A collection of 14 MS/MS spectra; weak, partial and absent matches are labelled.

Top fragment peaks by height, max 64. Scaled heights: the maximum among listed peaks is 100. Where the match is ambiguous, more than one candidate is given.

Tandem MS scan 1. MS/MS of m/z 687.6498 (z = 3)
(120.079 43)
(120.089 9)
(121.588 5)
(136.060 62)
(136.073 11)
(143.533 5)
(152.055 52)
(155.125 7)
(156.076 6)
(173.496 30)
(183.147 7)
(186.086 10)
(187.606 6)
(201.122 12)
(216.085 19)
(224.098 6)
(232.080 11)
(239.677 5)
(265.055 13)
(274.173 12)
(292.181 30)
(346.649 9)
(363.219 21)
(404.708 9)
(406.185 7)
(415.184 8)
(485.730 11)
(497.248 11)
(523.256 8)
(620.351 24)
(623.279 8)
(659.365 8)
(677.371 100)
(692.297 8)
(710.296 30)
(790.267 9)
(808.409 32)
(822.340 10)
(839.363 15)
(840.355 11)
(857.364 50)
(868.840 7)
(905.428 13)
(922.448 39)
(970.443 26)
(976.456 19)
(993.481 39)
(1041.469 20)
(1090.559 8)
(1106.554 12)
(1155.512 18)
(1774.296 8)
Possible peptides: {"S(+79.97)PTGPSNSFLANMGGTVAHK(+8.01)": "high, 90%"}
Bonds covered: 10 of 19
Source protein: Splicing factor 45 (RBM17, Q96I25)
Taxon: Homo sapiens
Matched peaks: immonium F = 120.079, y1 = 155.125, internal AN = 186.086, internal TV = 201.122, b2 = 265.055, y2-H2O = 274.173, y2 = 292.181, y3 = 363.219, y8²⁺ = 404.708, y10²⁺ = 497.248, y6 = 620.351, y7-H2O = 659.365, y7 = 677.371, b8-H3PO4 = 710.296, b8-H2O = 790.267, y8 = 808.409, b9-H3PO4 = 857.364, y9-NH3 = 905.428, y9 = 922.448, b10-H3PO4 = 970.443, y10-NH3 = 976.456, y10 = 993.481, b11-H3PO4 = 1041.469, y11 = 1106.554, b12-H3PO4 = 1155.512

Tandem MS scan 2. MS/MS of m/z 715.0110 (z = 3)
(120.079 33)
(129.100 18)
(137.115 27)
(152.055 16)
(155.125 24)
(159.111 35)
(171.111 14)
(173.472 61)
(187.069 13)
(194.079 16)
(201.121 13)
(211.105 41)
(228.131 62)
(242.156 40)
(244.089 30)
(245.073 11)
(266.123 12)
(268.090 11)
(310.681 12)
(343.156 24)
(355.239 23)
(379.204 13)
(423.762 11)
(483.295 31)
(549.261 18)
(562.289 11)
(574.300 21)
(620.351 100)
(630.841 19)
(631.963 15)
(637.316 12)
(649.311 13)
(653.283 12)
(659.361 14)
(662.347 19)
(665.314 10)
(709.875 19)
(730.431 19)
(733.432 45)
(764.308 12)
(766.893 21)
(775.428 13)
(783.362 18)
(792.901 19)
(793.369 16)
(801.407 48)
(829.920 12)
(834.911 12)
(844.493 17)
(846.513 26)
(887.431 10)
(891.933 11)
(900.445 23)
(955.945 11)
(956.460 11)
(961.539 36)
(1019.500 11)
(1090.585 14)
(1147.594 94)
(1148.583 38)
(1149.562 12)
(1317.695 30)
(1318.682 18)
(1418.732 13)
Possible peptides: {"VQDTS(+79.97)NTGLGEDIIHQLSK(+8.01)": "high, 90%", "VQDT(+79.97)SNTGLGEDIIHQLSK(+8.01)": "very low, 10%"}
Localization is not certain.
Bonds covered: 16 of 18
Source protein: WD repeat-containing protein 75 (WDR75, Q8IWA0)
Taxon: Homo sapiens
Matched peaks, assuming the first: y1-H2O = 137.115, y1 = 155.125, internal GL = 171.111, internal GE = 187.069, internal LS = 201.121, b2-NH3 = 211.105, b2 = 228.131, y2 = 242.156, internal QD = 244.089, internal ED = 245.073, internal HQ = 266.123, y5²⁺ = 310.681, b3 = 343.156, y3 = 355.239, internal IHQ = 379.204, y7²⁺ = 423.762, y4 = 483.295, y10²⁺ = 574.300, y5 = 620.351, y11²⁺ = 630.841, y12²⁺ = 659.361, y13²⁺ = 709.875, y6 = 733.432, y14²⁺ = 766.893, y15-H3PO4²⁺ = 801.407, y7 = 846.513, y16-H2O²⁺ = 891.933, y8 = 961.539, y9 = 1090.585, y10 = 1147.594, y10 13C = 1148.583, y12 = 1317.695, y12 13C = 1318.682, y13 = 1418.732

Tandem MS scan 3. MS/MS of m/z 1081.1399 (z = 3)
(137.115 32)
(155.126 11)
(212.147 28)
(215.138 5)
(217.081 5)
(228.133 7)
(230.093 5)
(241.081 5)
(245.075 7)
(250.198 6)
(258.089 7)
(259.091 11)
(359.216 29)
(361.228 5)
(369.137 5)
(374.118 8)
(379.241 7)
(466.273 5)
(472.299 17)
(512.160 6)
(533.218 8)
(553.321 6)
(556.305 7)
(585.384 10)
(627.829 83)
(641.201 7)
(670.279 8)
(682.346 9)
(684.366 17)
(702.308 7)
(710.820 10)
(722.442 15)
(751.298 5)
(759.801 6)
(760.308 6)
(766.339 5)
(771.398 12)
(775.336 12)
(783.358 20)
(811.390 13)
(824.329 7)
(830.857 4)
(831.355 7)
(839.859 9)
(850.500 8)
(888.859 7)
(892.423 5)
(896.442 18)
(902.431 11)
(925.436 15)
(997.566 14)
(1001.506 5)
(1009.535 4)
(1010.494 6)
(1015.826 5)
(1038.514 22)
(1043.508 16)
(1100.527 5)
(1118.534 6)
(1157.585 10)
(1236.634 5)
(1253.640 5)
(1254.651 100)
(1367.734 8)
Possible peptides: {"K(+8.01)LESSEENLS(+79.97)S(+79.97)EDEELPC(+57.02)FQHLLFGK(+8.01)": "very high, 99%"}
Bonds covered: 17 of 25
Source protein: Breast cancer type 1 susceptibility protein (BRCA1, P38398)
Taxon: Homo sapiens
Matched peaks: y1-H2O = 137.115, y1 = 155.126, y2 = 212.147, internal ES = 217.081, internal NL = 228.133, internal PC(+57.02)-CO = 230.093, internal EE-H2O = 241.081, internal ED = 245.075, b2 = 250.198, internal PC(+57.02) = 258.089, internal EE = 259.091, y3 = 359.216, b3-H2O = 361.228, internal EDE = 374.118, b3 = 379.241, b4 = 466.273, y4 = 472.299, internal PC(+57.02)FQ = 533.218, y5 = 585.384, y10²⁺ = 627.829, internal PC(+57.02)FQH = 670.279, b6 = 682.346, y11²⁺ = 684.366, y6 = 722.442, b13-H3PO4²⁺ = 759.801, b13-H3PO4²⁺ 13C = 760.308, internal PC(+57.02)FQHL = 783.358, b7 = 811.390, b14-H3PO4²⁺ = 824.329, y7 = 850.500, b8 = 925.436, y8 = 997.566, b9 = 1038.514, y10 = 1254.651, y11 = 1367.734

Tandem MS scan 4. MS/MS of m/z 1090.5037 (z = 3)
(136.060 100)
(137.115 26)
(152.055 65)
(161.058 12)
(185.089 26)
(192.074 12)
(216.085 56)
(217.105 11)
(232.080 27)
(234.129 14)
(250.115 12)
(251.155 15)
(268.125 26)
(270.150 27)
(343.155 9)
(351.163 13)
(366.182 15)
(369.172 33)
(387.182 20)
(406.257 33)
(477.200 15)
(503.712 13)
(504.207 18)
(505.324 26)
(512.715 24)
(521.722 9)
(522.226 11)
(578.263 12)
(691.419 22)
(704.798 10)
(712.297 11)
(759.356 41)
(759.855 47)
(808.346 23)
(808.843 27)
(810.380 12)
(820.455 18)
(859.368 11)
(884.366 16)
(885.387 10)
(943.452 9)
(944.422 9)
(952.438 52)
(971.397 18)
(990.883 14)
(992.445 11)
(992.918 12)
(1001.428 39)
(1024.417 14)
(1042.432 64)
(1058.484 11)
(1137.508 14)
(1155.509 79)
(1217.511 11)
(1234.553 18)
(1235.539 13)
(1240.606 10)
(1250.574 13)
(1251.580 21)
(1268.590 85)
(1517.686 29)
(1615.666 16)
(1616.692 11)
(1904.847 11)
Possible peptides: {"NK(+8.01)DSGSDTASAIIPSTTPSVDS(+79.97)DDESVVK(+8.01)DK(+8.01)": "high, 95%"}
Bonds covered: 15 of 30
Source protein: Rab11 family-interacting protein 1 (RAB11FIP1, Q6WKZ4)
Taxon: Homo sapiens
Matched peaks: y1-H2O = 137.115, internal PS = 185.089, b2-NH3 = 234.129, b2 = 251.155, y2 = 270.150, b3 = 366.182, internal PSTT = 387.182, y3 = 406.257, b10-H2O²⁺ = 477.200, y4 = 505.324, b11-H2O²⁺ = 512.715, b11²⁺ = 521.722, b11²⁺ 13C = 522.226, b12²⁺ = 578.263, y6 = 691.419, b7 = 712.297, y14-H3PO4²⁺ = 759.356, y14-H3PO4²⁺ 13C = 759.855, y14²⁺ = 808.346, y14²⁺ 13C = 808.843, y7 = 820.455, b9 = 884.366, y18-H3PO4²⁺ = 952.438, b10 = 971.397, y18-H2O²⁺ = 992.445, y18-NH3²⁺ = 992.918, y18²⁺ = 1001.428, b11-H2O = 1024.417, b11 = 1042.432, b12-H2O = 1137.508, b12 = 1155.509, y10 = 1217.511, y11-H3PO4 = 1234.553, y11-H3PO4 13C = 1235.539, a13 = 1240.606, b13-H2O = 1250.574, b13-NH3 = 1251.580, b13 = 1268.590, y14-H3PO4 = 1517.686, y14 = 1615.666, y14 13C = 1616.692

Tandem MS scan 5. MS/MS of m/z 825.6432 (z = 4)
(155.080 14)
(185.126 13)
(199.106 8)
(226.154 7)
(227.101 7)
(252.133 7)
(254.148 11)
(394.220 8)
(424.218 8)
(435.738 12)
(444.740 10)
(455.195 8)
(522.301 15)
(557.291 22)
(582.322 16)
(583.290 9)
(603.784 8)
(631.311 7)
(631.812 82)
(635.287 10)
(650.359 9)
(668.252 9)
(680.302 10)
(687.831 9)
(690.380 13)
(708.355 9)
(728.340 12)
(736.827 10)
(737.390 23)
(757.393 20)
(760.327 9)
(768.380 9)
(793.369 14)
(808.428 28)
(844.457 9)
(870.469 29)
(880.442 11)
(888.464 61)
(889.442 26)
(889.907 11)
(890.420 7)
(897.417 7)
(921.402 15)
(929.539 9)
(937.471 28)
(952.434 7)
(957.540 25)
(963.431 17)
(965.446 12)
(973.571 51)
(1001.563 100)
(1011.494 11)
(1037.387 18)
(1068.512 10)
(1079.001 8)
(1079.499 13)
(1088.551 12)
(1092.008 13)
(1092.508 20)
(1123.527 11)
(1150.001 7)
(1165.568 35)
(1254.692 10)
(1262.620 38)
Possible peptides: {"TPPR(+10.01)DLPTIPGVTS(+79.97)PSSDEPPMEASQSHLR(+10.01)": "moderate, 75%", "TPPR(+10.01)DLPTIPGVTSPS(+79.97)SDEPPMEASQSHLR(+10.01)": "very low, 10%", "TPPR(+10.01)DLPTIPGVTSPSS(+79.97)DEPPMEASQSHLR(+10.01)": "very low, 5%", "TPPR(+10.01)DLPTIPGVT(+79.97)SPSSDEPPMEASQSHLR(+10.01)": "very low, 5%"}
Localization is not certain.
Source protein: Eukaryotic translation initiation factor 4E-binding protein 1 (EIF4EBP1, Q13541)
Taxon: Homo sapiens
Matched peaks, assuming the first: internal PG = 155.080, y1 = 185.126, b2 = 199.106, internal EP = 227.101, internal PGV = 254.148, b7²⁺ = 394.220, b8-H2O²⁺ = 435.738, b8²⁺ = 444.740, internal EPPM = 455.195, y4 = 522.301, y10²⁺ = 583.290, y11²⁺ = 631.812, y5 = 650.359, b6 = 690.380, y6 = 737.390, y7 = 808.428, b8-H2O = 870.469, y8 = 937.471, a9 = 973.571, b9 = 1001.563, y9 = 1068.512, y21²⁺ = 1150.001, y10 = 1165.568, b12 = 1254.692, y11 = 1262.620

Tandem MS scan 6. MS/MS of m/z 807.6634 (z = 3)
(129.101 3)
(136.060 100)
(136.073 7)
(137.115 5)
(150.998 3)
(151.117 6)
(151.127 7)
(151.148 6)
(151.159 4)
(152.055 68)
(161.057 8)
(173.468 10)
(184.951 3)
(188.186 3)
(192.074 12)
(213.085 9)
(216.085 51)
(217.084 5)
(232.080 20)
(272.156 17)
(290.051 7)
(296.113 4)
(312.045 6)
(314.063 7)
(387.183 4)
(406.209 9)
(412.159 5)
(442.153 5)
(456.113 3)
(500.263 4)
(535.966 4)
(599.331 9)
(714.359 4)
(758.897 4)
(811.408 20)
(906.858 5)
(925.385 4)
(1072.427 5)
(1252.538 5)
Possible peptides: unassigned

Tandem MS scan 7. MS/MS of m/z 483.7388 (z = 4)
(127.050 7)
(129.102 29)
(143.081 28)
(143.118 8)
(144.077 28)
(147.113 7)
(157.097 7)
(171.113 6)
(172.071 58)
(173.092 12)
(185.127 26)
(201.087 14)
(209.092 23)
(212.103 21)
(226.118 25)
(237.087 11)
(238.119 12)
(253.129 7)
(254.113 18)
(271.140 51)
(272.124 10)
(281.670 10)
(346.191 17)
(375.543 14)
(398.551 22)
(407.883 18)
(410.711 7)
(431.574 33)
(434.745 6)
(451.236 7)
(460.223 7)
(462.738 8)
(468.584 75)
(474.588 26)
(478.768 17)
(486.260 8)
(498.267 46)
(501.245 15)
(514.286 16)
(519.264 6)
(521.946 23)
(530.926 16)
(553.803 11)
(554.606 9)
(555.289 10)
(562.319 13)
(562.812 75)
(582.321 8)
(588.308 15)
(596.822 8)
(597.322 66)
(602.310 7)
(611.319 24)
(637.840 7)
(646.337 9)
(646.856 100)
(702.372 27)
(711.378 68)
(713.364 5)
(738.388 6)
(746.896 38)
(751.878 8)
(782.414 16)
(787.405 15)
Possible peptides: {"NGVAAEVS(+79.97)PAK(+8.01)EENPR(+10.01)R(+10.01)": "very high, 99%"}
Bonds covered: 10 of 16
Source protein: HIRA-interacting protein 3 (HIRIP3, Q9BW71)
Taxon: Homo sapiens
Matched peaks: internal GV-CO = 129.102, internal AA = 143.081, internal VA-CO = 143.118, a2 = 144.077, internal GV = 157.097, internal VA = 171.113, b2 = 172.071, internal AE-CO = 173.092, y1 = 185.127, internal AE = 201.087, internal NP = 212.103, b3-H2O = 253.129, b3-NH3 = 254.113, b3 = 271.140, internal AAE = 272.124, y4²⁺ = 281.670, y5²⁺ = 346.191, y9³⁺ = 375.543, y6²⁺ = 410.711, y7²⁺ = 478.768, y8²⁺ = 514.286, y13³⁺ = 530.926, y9-H2O²⁺ = 553.803, y14³⁺ = 554.606, y9²⁺ = 562.812, y10-H3PO4²⁺ = 597.322, y11-H3PO4²⁺ = 646.856, y12-H3PO4²⁺ = 711.378, y13-H3PO4²⁺ = 746.896, y14-H3PO4²⁺ = 782.414

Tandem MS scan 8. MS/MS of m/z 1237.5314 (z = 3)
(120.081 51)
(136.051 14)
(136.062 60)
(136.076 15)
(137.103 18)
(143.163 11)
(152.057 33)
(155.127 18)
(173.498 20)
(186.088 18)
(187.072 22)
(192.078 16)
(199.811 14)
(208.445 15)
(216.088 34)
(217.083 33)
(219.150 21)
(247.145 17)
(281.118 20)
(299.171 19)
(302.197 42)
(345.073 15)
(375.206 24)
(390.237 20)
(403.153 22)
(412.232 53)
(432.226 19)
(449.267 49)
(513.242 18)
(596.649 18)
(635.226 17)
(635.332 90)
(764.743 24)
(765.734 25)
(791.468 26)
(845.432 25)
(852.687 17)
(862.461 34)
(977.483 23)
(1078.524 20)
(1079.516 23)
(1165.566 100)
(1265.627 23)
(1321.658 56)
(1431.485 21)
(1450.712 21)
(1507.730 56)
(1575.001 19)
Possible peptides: not identified

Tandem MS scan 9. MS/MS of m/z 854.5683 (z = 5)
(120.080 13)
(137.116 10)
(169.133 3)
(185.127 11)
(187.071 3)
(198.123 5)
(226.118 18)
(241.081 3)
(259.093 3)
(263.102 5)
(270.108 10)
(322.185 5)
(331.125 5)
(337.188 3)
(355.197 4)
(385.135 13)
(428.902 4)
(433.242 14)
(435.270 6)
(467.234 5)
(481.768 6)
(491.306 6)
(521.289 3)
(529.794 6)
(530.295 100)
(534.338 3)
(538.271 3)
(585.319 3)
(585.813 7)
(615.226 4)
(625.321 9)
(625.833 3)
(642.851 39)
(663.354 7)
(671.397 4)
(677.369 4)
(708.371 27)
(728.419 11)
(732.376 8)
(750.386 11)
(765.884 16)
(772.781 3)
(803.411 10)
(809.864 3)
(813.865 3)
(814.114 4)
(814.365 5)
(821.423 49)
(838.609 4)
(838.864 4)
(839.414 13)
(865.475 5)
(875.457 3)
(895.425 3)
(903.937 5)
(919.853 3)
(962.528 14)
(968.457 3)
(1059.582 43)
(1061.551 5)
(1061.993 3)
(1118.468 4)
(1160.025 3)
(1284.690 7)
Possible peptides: {"GSGEK(+8.01)PVSAPGDDTES(+79.97)LHS(+79.97)QGEEEFDMPQPPHGHVLHR(+10.01)": "moderate, 65%", "GSGEK(+8.01)PVSAPGDDT(+79.97)ESLHS(+79.97)QGEEEFDMPQPPHGHVLHR(+10.01)": "very low, 25%", "GSGEK(+8.01)PVSAPGDDT(+79.97)ES(+79.97)LHSQGEEEFDMPQPPHGHVLHR(+10.01)": "very low, 5%"}
Localization is not certain.
Source protein: TP53-binding protein 1 (TP53BP1, Q12888)
Taxon: Homo sapiens
Matched peaks, assuming the first: immonium F = 120.080, y1 = 185.127, internal GE = 187.071, internal PQ-CO = 198.123, internal PQ = 226.118, internal EE-H2O = 241.081, internal EE = 259.093, internal FD = 263.102, internal PGD = 270.108, y2 = 322.185, b4 = 331.125, internal PVSA = 355.197, internal PGDD = 385.135, y11³⁺ = 428.902, y7²⁺ = 433.242, y3 = 435.270, b5 = 467.234, y8²⁺ = 481.768, y9²⁺ = 530.295, y4 = 534.338, y10-NH3²⁺ = 585.813, internal PGDDTE = 615.226, internal PPHGHV = 625.321, y11²⁺ = 642.851, b7 = 663.354, y5 = 671.397, y12²⁺ = 708.371, y6 = 728.419, b8-H2O = 732.376, b8 = 750.386, y13²⁺ = 765.884, b9-H2O = 803.411, b9 = 821.423, y14²⁺ = 839.414, y7 = 865.475, y15-NH3²⁺ = 895.425, y15²⁺ = 903.937, y8 = 962.528, y16²⁺ = 968.457, y9 = 1059.582, b22-H3PO4²⁺ = 1118.468, y20-H3PO4²⁺ = 1160.025, y11 = 1284.690

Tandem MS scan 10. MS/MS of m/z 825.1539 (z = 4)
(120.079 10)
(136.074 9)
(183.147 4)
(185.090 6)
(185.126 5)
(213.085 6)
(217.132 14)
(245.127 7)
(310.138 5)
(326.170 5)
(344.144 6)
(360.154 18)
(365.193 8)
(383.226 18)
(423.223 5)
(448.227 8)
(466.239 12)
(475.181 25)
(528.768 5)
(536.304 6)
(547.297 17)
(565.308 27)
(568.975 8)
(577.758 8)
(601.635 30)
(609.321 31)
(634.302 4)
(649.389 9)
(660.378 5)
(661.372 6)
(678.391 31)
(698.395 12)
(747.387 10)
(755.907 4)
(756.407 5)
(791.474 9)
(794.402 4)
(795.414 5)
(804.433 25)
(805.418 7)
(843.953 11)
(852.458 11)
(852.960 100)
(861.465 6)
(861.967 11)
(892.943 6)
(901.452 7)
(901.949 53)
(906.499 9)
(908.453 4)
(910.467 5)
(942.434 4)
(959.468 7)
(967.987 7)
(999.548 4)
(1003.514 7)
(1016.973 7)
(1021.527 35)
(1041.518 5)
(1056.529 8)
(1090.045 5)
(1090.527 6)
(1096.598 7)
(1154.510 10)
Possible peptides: {"INHTVILDDPFDDPPDLLIPDR(+10.01)S(+79.97)PEPTR(+10.01)": "very high, 99%"}
Bonds covered: 17 of 27
Source protein: Peptidyl-prolyl cis-trans isomerase-like 4 (PPIL4, Q8WUA2)
Taxon: Homo sapiens
Matched peaks: immonium F = 120.079, internal DP-CO = 185.090, y1 = 185.126, internal DP = 213.085, internal PF-CO = 217.132, internal PF = 245.127, internal DPP = 310.138, internal PDL = 326.170, internal LDD = 344.144, internal DPF = 360.154, b3 = 365.193, y3 = 383.226, internal PPDL = 423.223, b4-H2O = 448.227, b4 = 466.239, internal DDPF = 475.181, y9-H3PO4²⁺ = 528.768, internal PPDLL = 536.304, b5-H2O = 547.297, b5 = 565.308, y9²⁺ = 577.758, y15³⁺ = 601.635, y5 = 609.321, y10²⁺ = 634.302, internal PPDLLI = 649.389, b6-H2O = 660.378, b6-NH3 = 661.372, b6 = 678.391, y12-H3PO4²⁺ = 698.395, y12²⁺ = 747.387, y13-H3PO4²⁺ = 755.907, y13-H3PO4²⁺ 13C = 756.407, b7 = 791.474, y14-H3PO4²⁺ = 804.433, y15-H3PO4²⁺ = 852.960, y15-H2O²⁺ = 892.943, y15²⁺ = 901.949, b8 = 906.499, y16-H3PO4²⁺ = 910.467, y7 = 942.434, b17²⁺ = 959.468, y17-H3PO4²⁺ = 967.987, b9-H2O = 1003.514, y17²⁺ = 1016.973, b9 = 1021.527, y18-H3PO4²⁺ = 1041.518, y9-H3PO4 = 1056.529, y19-H3PO4²⁺ = 1090.045, y9 = 1154.510

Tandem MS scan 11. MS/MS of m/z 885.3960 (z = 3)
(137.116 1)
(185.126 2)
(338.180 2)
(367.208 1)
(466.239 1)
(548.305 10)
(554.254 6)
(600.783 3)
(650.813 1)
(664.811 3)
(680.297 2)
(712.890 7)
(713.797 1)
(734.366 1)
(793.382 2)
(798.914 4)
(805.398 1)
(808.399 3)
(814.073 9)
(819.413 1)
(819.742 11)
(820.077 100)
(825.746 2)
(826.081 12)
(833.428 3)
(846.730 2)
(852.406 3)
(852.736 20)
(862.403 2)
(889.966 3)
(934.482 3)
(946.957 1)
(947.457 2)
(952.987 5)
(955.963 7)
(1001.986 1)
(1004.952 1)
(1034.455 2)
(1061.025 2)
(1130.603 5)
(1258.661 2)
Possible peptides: {"GNR(+10.01)TDGS(+79.97)IS(+79.97)GDR(+10.01)QPVTVADYISR(+10.01)": "very high, 98%"}
Bonds covered: 11 of 22
Source protein: RNA-binding protein FXR2 (FXR2, P51116)
Taxon: Homo sapiens
Matched peaks: y1 = 185.126, b3 = 338.180, y4 = 548.305, b5 = 554.254, b7-H3PO4 = 680.297, y12²⁺ = 712.890, b13-H3PO4²⁺ = 713.797, y6 = 734.366, b8-H3PO4 = 793.382, y14²⁺ = 798.914, y7 = 833.428, p-H3PO4³⁺ = 852.736, y16-H3PO4²⁺ = 889.966, y8 = 934.482, b19-H3PO4²⁺ = 1004.952, y10 = 1130.603, y11 = 1258.661

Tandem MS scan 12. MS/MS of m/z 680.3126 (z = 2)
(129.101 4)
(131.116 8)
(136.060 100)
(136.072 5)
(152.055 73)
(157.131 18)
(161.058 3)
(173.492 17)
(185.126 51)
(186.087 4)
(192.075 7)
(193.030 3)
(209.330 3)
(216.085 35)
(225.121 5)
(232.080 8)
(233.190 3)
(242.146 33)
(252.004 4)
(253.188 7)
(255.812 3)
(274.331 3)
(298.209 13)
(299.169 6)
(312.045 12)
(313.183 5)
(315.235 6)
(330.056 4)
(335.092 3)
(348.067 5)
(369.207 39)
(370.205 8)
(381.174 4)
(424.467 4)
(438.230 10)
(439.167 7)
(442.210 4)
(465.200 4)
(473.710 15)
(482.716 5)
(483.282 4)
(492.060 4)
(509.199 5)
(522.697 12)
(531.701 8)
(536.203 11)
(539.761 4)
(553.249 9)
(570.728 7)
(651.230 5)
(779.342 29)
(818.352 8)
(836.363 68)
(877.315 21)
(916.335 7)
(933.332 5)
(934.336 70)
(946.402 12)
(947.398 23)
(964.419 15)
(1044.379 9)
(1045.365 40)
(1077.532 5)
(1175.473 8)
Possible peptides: {"LAIQGPEDS(+79.97)PSR(+10.01)": "very high, 98%"}
Bonds covered: 8 of 11
Source protein: Myeloid leukemia factor 2 (MLF2, Q15773)
Taxon: Homo sapiens
Matched peaks: a2 = 157.131, b2 = 185.126, internal QG = 186.087, internal IQ = 242.146, b3 = 298.209, internal IQG = 299.169, internal AIQ = 313.183, y3 = 369.207, internal AIQG = 370.205, y4-H3PO4 = 438.230, y7²⁺ = 439.167, y9-H3PO4²⁺ = 482.716, b5 = 483.282, y9-H2O²⁺ = 522.697, y9²⁺ = 531.701, y4 = 536.203, y5-H3PO4 = 553.249, y5 = 651.230, y7-H3PO4 = 779.342, y8-H3PO4 = 836.363, y7 = 877.315, y8-H2O = 916.335, y8 = 934.336, y9-H3PO4 = 964.419, y9-H2O = 1044.379, y9-NH3 = 1045.365, b11 = 1175.473

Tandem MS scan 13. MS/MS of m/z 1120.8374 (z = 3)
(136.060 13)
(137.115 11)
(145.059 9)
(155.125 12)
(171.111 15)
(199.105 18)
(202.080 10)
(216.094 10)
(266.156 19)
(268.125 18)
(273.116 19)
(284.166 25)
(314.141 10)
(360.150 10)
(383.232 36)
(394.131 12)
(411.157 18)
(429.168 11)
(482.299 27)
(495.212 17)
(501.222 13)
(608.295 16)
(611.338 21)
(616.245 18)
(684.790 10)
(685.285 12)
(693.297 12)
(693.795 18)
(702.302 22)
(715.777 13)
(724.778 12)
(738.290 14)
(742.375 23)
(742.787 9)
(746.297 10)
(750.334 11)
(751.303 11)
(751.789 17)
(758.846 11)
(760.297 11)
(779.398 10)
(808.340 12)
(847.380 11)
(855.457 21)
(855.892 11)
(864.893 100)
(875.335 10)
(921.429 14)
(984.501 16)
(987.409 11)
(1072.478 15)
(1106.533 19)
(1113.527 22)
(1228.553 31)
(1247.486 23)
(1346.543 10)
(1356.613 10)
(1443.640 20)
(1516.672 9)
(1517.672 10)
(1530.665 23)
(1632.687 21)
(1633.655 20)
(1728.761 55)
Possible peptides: {"SGAGSS(+79.97)PETK(+8.01)EQNSALPTSSQDEELMEVVEK(+8.01)": "moderate, 80%", "SGAGSSPET(+79.97)K(+8.01)EQNSALPTSSQDEELMEVVEK(+8.01)": "very low, 10%", "SGAGSSPETK(+8.01)EQNS(+79.97)ALPTSSQDEELMEVVEK(+8.01)": "very low, 5%"}
Localization is not certain.
Source protein: Serine/arginine repetitive matrix protein 2 (SRRM2, Q9UQ35)
Taxon: Homo sapiens
Matched peaks, assuming the first: y1-H2O = 137.115, b2 = 145.059, y1 = 155.125, internal PT-CO = 171.111, internal PT = 199.105, internal NS = 202.080, b3 = 216.094, y2-H2O = 266.156, b4 = 273.116, y2 = 284.166, b5 = 360.150, y3 = 383.232, b6-H3PO4 = 429.168, y4 = 482.299, internal PTSSQ = 501.222, y5 = 611.338, internal PTSSQD = 616.245, b14-H2O²⁺ = 715.777, b14²⁺ = 724.778, y6 = 742.375, b15-H2O²⁺ = 751.303, b15-NH3²⁺ = 751.789, b15²⁺ = 760.297, b16-NH3²⁺ = 808.340, y7 = 855.457, y15-H2O²⁺ = 855.892, y15²⁺ = 864.893, y16²⁺ = 921.429, y8 = 984.501, y9 = 1113.527, y10 = 1228.553, b12 = 1247.486, y11 = 1356.613, y12 = 1443.640, y13 = 1530.665, b16 = 1632.687, y15 = 1728.761

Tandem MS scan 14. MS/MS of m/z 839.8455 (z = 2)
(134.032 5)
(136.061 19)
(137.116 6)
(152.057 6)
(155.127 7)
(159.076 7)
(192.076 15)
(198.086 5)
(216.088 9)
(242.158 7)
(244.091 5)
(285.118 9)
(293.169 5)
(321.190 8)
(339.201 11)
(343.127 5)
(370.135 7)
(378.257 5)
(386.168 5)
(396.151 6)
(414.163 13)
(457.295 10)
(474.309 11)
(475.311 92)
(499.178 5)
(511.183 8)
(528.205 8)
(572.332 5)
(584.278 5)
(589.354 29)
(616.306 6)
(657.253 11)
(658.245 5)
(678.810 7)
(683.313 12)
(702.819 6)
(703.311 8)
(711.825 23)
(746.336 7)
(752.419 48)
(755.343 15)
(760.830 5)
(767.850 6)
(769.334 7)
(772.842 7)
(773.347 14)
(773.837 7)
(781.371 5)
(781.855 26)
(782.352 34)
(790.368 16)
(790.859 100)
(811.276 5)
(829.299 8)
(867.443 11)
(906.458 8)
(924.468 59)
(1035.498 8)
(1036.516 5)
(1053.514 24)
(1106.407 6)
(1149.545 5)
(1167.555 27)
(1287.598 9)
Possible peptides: {"ASGS(+79.97)ENEGDYNPGR(+10.01)K(+8.01)": "very high, 99%"}
Bonds covered: 10 of 14
Source protein: DNA topoisomerase 2-beta (TOP2B, Q02880)
Taxon: Homo sapiens
Matched peaks: y1-H2O = 137.116, y1 = 155.127, b2 = 159.076, b3-H2O = 198.086, internal EN = 244.091, b4-H3PO4 = 285.118, internal PGR(+10.01) = 321.190, y3 = 378.257, b5-H3PO4 = 414.163, y4-H2O = 457.295, y4 = 475.311, b6-H3PO4 = 528.205, y5-NH3 = 572.332, y10²⁺ = 584.278, y5 = 589.354, b7-H3PO4 = 657.253, b7-H3PO4 13C = 658.245, y12-H3PO4²⁺ = 683.313, y13-H3PO4²⁺ = 711.825, y6 = 752.419, y14-H3PO4²⁺ = 755.343, p-H3PO4²⁺ = 790.859, b9-H3PO4 = 829.299, y7 = 867.443, y8-H2O = 906.458, y8 = 924.468, y9-H2O = 1035.498, y9-H2O 13C = 1036.516, y9 = 1053.514, b11-H3PO4 = 1106.407, y10-H2O = 1149.545, y10 = 1167.555

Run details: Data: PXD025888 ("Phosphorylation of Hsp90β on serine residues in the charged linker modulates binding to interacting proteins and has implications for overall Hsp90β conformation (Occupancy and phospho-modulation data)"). The sample was taken from Homo sapiens. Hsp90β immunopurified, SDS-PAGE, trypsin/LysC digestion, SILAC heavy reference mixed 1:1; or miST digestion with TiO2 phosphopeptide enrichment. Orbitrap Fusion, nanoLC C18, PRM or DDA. For these measurements the instrument was Orbitrap Fusion.